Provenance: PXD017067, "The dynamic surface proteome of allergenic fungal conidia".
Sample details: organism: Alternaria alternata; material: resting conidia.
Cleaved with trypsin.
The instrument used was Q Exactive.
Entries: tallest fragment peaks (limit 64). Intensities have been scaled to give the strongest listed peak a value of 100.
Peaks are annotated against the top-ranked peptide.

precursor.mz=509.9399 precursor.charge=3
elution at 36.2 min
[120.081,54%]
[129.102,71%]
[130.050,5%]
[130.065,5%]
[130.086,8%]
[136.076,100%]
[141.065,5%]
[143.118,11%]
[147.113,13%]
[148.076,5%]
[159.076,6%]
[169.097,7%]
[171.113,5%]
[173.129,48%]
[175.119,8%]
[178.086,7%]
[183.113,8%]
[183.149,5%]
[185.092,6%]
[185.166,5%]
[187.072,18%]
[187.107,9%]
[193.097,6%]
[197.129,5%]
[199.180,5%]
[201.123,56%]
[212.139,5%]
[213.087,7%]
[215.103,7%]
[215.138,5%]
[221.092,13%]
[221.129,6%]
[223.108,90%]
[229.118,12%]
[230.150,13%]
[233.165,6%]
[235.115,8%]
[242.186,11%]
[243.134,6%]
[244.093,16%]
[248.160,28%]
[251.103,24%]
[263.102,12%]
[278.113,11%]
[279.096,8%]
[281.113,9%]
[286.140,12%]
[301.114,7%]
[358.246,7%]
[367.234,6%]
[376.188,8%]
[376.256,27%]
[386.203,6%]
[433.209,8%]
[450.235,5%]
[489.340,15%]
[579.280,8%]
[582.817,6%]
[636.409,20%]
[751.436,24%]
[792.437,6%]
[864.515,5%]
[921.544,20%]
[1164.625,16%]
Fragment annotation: 147.113: y1 +K; 248.160: y2 +T; 376.256: y3 +K; 489.340: y4 +L; 636.409: y5 +F; 751.436: y6 +D; 864.515: y7 +L; 921.544: y8 +G; 1164.625: y11 +GGE; 582.817: y11²⁺; 201.123: b2 +IS; 129.102: y1-H2O; 130.086: y1-NH3; 230.150: y2-H2O; 358.246: y3-H2O; 183.113: b2-H2O; 173.129: a2; 143.118: int GL-CO; 159.076: int GE-CO; 171.113: int GL; 187.072: int GE; 193.097: int YG-CO; 221.092: int YG; 223.108: int SY-CO; 229.118: int LD; 242.186: int LK; 244.093: int GGE; 251.103: int SY; 263.102: int DF; 278.113: int YGG; 286.140: int GLD; 301.114: int GGEG; 376.188: int LDF; 433.209: int GLDF; 120.081: imm F; 136.076: imm Y
Interpretation: ISYGGEGLDFLKTK [99%]
PTMs: none; Formula: C70H110N16O22; Intensity explained: 82%; Bond coverage: 10 of 13; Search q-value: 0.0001; Source protein: UDP-N-acetylglucosamine diphosphorylase (AA0117_g11974, A0A177D7D6); Measured neutral mass: 1526.798 Da